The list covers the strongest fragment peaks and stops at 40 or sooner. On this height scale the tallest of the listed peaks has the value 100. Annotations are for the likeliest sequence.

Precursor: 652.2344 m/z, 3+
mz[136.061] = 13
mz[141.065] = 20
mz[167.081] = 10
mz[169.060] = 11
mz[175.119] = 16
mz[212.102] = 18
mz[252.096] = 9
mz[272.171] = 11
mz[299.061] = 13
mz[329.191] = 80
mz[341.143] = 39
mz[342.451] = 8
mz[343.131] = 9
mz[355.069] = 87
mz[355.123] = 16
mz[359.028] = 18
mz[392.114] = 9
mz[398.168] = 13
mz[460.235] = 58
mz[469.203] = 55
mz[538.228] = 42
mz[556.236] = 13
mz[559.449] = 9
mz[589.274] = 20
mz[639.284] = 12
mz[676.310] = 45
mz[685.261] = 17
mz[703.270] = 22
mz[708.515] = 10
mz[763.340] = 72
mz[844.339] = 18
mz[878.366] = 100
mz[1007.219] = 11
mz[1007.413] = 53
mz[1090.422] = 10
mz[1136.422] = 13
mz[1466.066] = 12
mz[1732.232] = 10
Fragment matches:
141.065,b2-H3PO4
175.119,y1
212.102,b3-H3PO4
272.171,y2
329.191,y3
341.143,b4-H3PO4
392.114,M[Oxidation]ED internal
398.168,b5-H3PO4
460.235,y4
469.203,b6-H3PO4
556.236,b7-H3PO4
589.274,y5
676.310,y6
703.270,b8-H3PO4
763.340,y7
878.366,y8
1007.413,y9
1136.422,y10-H2O
Top hit: AS[Phospho]AEGASM[Oxidation]M[Oxidation]EDSSEMGPR
Match confidence: 98%
Modifications: phosphorylation on S2, oxidation on M8 and oxidation on M9 | Calculated monoisotopic mass: 1953.6792 Da | Precursor error: +1.1 ppm | Observed mass: 1953.681 Da | Residues the ladder does not order: A1-M9

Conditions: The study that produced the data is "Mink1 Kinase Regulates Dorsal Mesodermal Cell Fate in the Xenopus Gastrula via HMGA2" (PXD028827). Sample source (organism): Xenopus tropicalis. Sample details: material: whole embryo lysate, soluble fraction; genotype: mink1 crispant; treatment: Cas9 with mink1 sgRNA injection; time: stage 12. Instrument: LTQ Orbitrap Elite.